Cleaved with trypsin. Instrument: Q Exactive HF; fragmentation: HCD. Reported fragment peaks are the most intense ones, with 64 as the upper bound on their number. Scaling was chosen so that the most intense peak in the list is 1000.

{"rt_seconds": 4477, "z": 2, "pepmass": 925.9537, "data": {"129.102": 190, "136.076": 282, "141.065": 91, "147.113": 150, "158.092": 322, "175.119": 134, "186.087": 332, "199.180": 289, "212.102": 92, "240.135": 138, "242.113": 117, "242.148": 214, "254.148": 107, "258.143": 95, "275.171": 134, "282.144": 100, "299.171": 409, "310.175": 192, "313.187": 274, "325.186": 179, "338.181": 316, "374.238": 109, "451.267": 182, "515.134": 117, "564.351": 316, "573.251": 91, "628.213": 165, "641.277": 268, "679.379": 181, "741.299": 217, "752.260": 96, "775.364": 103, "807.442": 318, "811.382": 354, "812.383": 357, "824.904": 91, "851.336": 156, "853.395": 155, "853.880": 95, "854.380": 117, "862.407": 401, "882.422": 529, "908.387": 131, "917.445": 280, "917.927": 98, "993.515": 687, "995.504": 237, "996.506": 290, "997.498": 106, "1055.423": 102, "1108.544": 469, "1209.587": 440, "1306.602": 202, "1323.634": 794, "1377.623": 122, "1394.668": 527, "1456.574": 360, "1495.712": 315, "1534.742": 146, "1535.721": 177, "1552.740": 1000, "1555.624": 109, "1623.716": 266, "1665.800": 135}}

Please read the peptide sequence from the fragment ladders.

Since the precursor at m/z 925.9537 has charge 2+, its neutral mass is 1849.893 Da.

y ions: C-terminus first, starting mass water plus a proton (19.018):
y1 175.119: +156.101 = R
y2 338.181: +163.062 = Y
y3 451.267: +113.086 = L/I
y4 564.351: +113.084 = L/I
y5 679.379: +115.028 = D
y6 807.442: +128.063 = Q
y7 993.515: +186.073 = W
y8 1108.544: +115.029 = D
y9 1209.587: +101.043 = T
y10 1323.634: +114.047 = N
y11 1394.668: +71.034 = A
y12 1495.712: +101.044 = T
y13 1552.740: +57.028 = G
Delta mass, final y ion to intact peptide (MH+): 298.16 = a gap, not read here

The b-ion series, read from the N-terminus, with a start of 1.007 (one proton):
b2 186.087: +185.080 = a gap that may be A + N, or G + Q (this step gives no order)
b3 299.171: +113.084 = L/I

Together the steps give {185.080}LGTANTDWQDLLYR, with each open stretch written as its mass. L is written for L/I.

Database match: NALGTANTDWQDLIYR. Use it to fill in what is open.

The gap of 185.080 is NA, calculated 185.080.
Whole peptide: calculated 1849.896 Da, measured 1849.893.

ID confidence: 99%
What each peak is:
y13+	1552.740
y10+	1323.634
y7+	993.515
y11+	1394.668
y8+	1108.544
y9+	1209.587
b3+	299.171
b2+	186.087
a2+	158.092
y6+	807.442
y2+	338.181
y4+	564.351
y12+	1495.712
imm. Y	136.076
precursor-NH3++	917.445
int(ALG)	242.148
y10-NH3+	1306.602
y3+	451.267
y5+	679.379
y13-NH3+	1535.721
y13-H2O+	1534.742
y1+	175.119
b3-NH3+	282.144
y14-NH3++	824.904